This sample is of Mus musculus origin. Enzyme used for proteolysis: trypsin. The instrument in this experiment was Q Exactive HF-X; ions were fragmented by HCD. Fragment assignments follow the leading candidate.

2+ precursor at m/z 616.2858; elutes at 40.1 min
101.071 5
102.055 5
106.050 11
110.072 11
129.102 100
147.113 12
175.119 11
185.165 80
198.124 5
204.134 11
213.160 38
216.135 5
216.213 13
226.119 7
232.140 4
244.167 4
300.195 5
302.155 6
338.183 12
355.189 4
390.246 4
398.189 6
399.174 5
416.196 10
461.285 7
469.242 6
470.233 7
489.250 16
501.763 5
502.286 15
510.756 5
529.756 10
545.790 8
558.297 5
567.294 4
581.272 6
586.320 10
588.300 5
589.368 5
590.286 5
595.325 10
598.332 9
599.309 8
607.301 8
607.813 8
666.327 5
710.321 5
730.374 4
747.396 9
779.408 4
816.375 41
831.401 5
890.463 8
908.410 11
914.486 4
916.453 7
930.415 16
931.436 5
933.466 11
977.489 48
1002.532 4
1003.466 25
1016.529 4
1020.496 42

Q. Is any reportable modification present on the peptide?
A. Yes, the peptide is modified: acetylation on the N-terminus.

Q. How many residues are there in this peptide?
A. 11 amino acid residues.

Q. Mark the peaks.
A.
- 147.113: y_1 +K
- 204.134: y_2 +G
- 590.286: y_6
- 816.375: y_8 +PE
- 930.415: y_9 +N
- 529.756: y_10^2 +K
- 302.155: b_2 +[Acetyl]-MK
- 416.196: b_3 +N
- 129.102: y_1-18
- 398.189: b_3-18
- 399.174: b_3-17
- 102.055: E immonium

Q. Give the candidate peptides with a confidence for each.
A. [Acetyl]-MKNPEEAADGK
How sure: 0.99
Other candidates: none

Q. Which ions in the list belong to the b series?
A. b2 and b3.

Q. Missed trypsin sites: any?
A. missed=1; after K2.

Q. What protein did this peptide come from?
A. Ribonuclease H2 subunit C (Rnaseh2c, Q9CQ18), residues 1 to 11.